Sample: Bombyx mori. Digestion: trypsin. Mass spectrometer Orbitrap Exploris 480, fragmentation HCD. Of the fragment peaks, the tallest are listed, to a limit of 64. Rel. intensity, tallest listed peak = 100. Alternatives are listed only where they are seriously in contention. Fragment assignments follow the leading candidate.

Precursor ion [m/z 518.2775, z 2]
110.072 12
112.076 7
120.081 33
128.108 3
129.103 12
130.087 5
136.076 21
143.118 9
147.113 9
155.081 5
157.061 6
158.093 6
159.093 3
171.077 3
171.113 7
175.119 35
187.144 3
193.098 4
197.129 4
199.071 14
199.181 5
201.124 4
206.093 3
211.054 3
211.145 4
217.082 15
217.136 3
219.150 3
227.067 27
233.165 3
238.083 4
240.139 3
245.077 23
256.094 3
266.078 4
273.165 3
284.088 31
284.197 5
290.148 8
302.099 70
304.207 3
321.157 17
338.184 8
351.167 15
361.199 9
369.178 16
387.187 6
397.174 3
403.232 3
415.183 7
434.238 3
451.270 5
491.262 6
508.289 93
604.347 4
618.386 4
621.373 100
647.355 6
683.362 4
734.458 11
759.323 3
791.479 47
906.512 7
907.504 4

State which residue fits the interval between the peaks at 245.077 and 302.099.
gap=57.022; residue=glycine (G); residue mass=57.021

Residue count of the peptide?
Peptide length = 9 residues.

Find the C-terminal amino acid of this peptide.
Arginine, symbol R.

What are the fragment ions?
immonium Y 136.076 | internal GL-28 143.118 | y1-17 158.093 | internal GL 171.113 | y1 175.119 | a2 217.082 | b2-18 227.067 | b2 245.077 | b3-18 284.088 | internal GLI 284.197 | b3 302.099 | y2-17 321.157 | y2 338.184 | a4 387.187 | b4-18 397.174 | b4 415.183 | y3-17 434.238 | y3 451.270 | y4-17 491.262 | y4 508.289 | y5-17 604.347 | y5 621.373 | y6 734.458 | y7 791.479 | y8 906.512

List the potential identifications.
#1 [Acetyl]-SDGLIGLYR | 0.85